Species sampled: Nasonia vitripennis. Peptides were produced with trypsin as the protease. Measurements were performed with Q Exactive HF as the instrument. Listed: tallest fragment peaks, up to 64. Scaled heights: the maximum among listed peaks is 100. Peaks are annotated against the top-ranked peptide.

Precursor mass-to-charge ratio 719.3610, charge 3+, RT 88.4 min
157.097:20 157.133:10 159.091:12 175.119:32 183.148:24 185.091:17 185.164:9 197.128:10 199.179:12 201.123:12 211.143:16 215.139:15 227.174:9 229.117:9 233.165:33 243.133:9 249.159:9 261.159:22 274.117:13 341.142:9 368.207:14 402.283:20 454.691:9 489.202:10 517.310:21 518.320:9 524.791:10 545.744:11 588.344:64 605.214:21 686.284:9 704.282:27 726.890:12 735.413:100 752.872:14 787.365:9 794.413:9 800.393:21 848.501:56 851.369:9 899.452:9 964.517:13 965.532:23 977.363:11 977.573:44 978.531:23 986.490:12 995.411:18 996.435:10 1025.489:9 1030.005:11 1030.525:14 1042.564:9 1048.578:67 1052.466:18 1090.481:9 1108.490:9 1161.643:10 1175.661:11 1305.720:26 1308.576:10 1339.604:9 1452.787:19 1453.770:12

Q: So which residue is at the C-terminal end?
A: Arginine (R)

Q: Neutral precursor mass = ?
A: The calculation (m/z − 1.00728) × 3 returns 2155.061 Da.

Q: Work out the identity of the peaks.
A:
  175.119 y1
  402.283 y3
  517.310 y4
  588.344 y5
  735.413 y6
  368.207 y6(2+)
  848.501 y7
  1048.578 y9
  524.791 y9(2+)
  1161.643 y10
  1305.720 y12
  1452.787 y13
  726.890 y13(2+)
  899.452 y16(2+)
  986.490 y18(2+)
  1030.005 y19(2+)
  185.091 b2
  605.214 b6
  704.282 b7
  851.369 b8
  995.411 b10
  1108.490 b11
  1308.576 b13
  341.142 b4-18
  686.284 b7-18
  1090.481 b11-18
  157.097 a2
  201.123 internal SL
  215.139 internal EL-28
  233.165 internal LF-28
  243.133 internal EL
  261.159 internal LF

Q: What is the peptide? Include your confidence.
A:
1. PSSSMDVFGSLAELFADVKR 99%

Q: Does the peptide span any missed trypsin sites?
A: 1 skipped, after K19.